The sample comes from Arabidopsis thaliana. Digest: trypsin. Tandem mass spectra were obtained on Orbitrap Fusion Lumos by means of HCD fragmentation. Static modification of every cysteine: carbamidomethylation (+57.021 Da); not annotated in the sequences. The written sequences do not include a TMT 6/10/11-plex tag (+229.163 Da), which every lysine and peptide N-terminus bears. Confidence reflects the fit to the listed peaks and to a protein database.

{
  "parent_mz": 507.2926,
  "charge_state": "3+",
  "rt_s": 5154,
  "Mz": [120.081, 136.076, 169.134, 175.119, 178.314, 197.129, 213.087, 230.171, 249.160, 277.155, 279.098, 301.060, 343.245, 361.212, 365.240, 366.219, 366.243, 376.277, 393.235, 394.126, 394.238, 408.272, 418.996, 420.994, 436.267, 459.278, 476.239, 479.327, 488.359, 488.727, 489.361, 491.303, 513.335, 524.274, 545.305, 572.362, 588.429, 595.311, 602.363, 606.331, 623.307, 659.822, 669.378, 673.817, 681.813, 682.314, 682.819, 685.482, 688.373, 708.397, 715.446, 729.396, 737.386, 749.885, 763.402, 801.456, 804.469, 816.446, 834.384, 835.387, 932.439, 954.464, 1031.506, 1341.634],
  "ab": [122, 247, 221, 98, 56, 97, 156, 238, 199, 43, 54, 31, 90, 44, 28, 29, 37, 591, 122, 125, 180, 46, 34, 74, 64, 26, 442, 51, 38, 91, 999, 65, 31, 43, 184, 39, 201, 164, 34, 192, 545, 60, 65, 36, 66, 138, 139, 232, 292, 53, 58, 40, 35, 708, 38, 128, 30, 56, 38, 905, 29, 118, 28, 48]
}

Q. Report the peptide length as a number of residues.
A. Residue count: 9.

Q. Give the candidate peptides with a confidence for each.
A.
1. MDFPDPVIK (0.99)

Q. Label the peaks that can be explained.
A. y1 (376.277); y2 (489.361); y3 (588.429); y4 (685.482); y4(2+) (343.245); b1 (361.212); b2 (476.239); b3 (623.307); b5 (835.387); b6 (932.439); b7 (1031.506); a3 (595.311); PV-CO internal (169.134); PV internal (197.129); PD internal (213.087); imm F (120.081); cleaved tag (230.171)

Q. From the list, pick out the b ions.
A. b1, b2, b3, b5, b6 and b7.

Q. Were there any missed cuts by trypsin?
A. Zero missed sites.

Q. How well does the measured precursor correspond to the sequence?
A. Compared with the calculated m/z (507.2913), the error amounts to +2.5 ppm.